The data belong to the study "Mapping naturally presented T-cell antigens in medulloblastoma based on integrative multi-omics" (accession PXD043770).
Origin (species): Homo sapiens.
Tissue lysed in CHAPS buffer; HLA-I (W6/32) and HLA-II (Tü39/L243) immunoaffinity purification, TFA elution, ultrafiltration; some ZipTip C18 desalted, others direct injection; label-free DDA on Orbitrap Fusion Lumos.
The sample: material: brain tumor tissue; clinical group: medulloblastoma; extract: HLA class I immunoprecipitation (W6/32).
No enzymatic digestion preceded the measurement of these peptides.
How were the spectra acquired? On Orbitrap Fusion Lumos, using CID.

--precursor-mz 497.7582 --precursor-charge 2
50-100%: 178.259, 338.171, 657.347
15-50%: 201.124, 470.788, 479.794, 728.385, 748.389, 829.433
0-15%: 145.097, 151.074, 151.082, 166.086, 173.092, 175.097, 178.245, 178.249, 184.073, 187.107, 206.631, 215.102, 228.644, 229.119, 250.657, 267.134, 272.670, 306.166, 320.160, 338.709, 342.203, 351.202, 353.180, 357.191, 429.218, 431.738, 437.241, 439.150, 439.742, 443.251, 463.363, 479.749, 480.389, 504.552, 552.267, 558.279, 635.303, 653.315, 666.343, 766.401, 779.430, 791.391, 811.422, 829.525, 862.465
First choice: DIITDVATF (almost certain, 99%)
Mods: none; Cleavages seen: 7 of 8; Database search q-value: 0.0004; From protein: Phosphoinositide 3-kinase regulatory subunit 4 (PIK3R4, Q99570); Protein positions: 1330-1338; Neutral mass: 993.502 Da; Order taken from the database: D1-I2
Peak identities:
166.086 → y1
267.134 → y2
338.171 → y3
437.241 → y4
552.267 → y5
653.315 → y6
766.401 → y7
229.119 → b2
342.203 → b3
443.251 → b4
558.279 → b5
657.347 → b6
728.385 → b7
829.433 → b8
320.160 → y3-H2O
635.303 → y6-H2O
748.389 → y7-H2O
811.422 → b8-H2O
201.124 → a2
145.097 → internal AT-CO
173.092 → internal AT
187.107 → internal DV-CO
215.102 → internal DV